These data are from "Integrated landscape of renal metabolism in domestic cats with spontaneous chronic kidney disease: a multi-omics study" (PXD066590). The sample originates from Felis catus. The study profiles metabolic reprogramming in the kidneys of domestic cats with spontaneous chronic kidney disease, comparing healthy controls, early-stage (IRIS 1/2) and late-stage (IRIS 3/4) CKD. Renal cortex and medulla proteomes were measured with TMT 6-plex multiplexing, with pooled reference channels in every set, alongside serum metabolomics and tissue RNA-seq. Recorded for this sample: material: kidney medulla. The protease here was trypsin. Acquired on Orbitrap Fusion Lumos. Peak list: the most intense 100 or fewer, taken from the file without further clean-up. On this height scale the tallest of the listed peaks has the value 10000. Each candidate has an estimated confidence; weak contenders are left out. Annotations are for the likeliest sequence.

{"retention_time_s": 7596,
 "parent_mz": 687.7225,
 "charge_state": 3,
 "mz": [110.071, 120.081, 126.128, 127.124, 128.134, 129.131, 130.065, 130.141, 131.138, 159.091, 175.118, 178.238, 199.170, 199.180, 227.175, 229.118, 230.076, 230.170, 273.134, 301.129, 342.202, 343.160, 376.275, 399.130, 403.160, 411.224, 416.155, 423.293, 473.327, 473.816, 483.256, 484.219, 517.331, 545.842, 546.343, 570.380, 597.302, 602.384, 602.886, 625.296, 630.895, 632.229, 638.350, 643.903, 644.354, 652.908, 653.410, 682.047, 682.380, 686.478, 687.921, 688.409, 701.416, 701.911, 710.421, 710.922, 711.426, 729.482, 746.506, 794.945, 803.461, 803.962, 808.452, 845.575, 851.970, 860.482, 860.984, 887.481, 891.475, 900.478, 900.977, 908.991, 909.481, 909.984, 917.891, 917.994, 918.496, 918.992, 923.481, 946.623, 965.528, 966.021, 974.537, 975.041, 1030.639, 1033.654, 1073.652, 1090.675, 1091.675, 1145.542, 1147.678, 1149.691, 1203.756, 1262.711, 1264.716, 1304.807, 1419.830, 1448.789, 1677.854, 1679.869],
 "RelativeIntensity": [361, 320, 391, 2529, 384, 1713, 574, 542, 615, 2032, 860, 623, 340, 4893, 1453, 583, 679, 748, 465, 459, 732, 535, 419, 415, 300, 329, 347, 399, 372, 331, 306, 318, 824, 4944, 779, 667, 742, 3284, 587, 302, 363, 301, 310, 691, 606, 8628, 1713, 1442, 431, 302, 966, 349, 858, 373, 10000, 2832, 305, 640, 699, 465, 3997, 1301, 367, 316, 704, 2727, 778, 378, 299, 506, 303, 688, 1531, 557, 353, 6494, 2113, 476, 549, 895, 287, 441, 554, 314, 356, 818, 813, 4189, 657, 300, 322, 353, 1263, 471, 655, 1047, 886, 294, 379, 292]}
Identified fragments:
y11++: 710.421
y10++: 652.908
y14++: 917.994
y8++: 545.842
a2: 199.180
y8: 1090.675
y12++: 803.461
y9++: 602.384
y11++ isotope: 710.922
y13++: 860.482
reporter: 127.124
y14++ isotope: 918.496
imm. W: 159.091
reporter: 129.131
y10++ isotope: 653.410
y14-NH3++: 909.481
b2: 227.175
prec-NH3+++: 682.047
y12++ isotope: 803.962
y9: 1203.756
y10: 1304.807
y6: 946.623
y11: 1419.830
y1: 175.118
y11-H2O++: 701.416
y7++: 517.331
y7: 1033.654
y8-NH3: 1073.652
y8++ isotope: 546.343
y13++ isotope: 860.984
cleaved tag: 230.170
b3: 342.202
y13-NH3++: 851.970
y4: 746.506
y10-H2O++: 643.903
y14-H2O++: 908.991
int. DN: 230.076
y8 isotope: 1091.675
y4-NH3: 729.482
reporter: 131.138
y9++ isotope: 602.886
int. LD: 229.118
y14-NH3++ isotope: 909.984
y15++: 974.537
reporter: 130.141
int. LDN: 343.160
y14++ 2nd isotope: 918.992
int. NW-CO: 273.134
y12-NH3++: 794.945
int. NW: 301.129
y15-NH3++: 966.021
prec-NH3+++ isotope: 682.380
y5++: 423.293
reporter: 126.128
reporter: 128.134
b14++: 887.481
int. DNW: 416.155
y6++: 473.816
y5: 845.575
y15++ isotope: 975.041
y11++ 2nd isotope: 711.426
b5-NH3: 625.296
int. WDT: 403.160
y15-H2O++: 965.528
Rank 1: LLDNWDTLGSTVTK(tmt)LR
Assignment confidence: 99%
Theoretical neutral mass: 2060.1469 Da
Intensity explained: 86%
Bonds covered: 14 of 15
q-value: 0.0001
Protein: Apolipoprotein A-I (APOA1, A0ABI7YH13)
Location: 119-134
Species: Felis catus
Order not fixed by the main ion series: T13-K14